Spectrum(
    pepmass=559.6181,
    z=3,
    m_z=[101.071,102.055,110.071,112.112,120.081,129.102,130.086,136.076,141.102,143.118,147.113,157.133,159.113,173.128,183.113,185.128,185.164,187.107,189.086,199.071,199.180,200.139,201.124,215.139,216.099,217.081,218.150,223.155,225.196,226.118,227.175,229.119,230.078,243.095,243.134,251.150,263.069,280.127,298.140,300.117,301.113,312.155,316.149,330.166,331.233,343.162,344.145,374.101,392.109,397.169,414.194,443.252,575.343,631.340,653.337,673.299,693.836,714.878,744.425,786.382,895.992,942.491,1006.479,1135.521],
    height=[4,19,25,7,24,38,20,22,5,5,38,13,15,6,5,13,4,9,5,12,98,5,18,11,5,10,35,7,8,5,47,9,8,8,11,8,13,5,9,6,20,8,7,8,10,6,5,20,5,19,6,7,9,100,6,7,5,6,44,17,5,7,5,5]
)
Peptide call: LLESVEDM[+15.9949]LANDIAK, probability 99%
Mods: oxidation on M8; Calculated monoisotopic mass: 1675.8339 Da; Precursor error: -0.8 ppm; Bonds covered: 10 of 14; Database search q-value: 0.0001; Organism: Danio rerio; Measured neutral mass: 1675.832 Da
Peak assignments: y1 (147.11); y2 (218.15); y3 (331.23); y6 (631.34); y7 (744.43); y9 (1006.48); y10 (1135.52); b2 (227.18); b4 (443.25); b7 (786.38); y1-H2O (129.10); y1-NH3 (130.09); y2-H2O (200.14); y2-NH3 (201.12); y9-CH4SO (942.49); a2 (199.18); int LA-CO (157.13); int SV-CO (159.11); int LA (185.13); int SV (187.11); int ES-CO (189.09); int ES-H2O (199.07); int LE-CO (215.14); int ES (217.08); int VE (229.12); int ND (230.08); int LE (243.13); int DM[+15.9949] (263.07); int ESV-H2O (298.14); int AND (301.11); int LES-H2O (312.16); int ESV (316.15); int LES (330.17); int NDI (343.16); int VED (344.15); int EDM[+15.9949]-H2O (374.10); int EDM[+15.9949] (392.11); imm. E (102.06)

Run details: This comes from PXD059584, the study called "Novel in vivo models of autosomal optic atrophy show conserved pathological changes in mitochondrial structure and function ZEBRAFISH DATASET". The sample analysed here came from Danio rerio. The sample: material: larval heads. Digestion: trypsin. Measurements were performed with Q Exactive as the instrument. Fragments with a clear isotope pattern were recalculated as singly charged ions.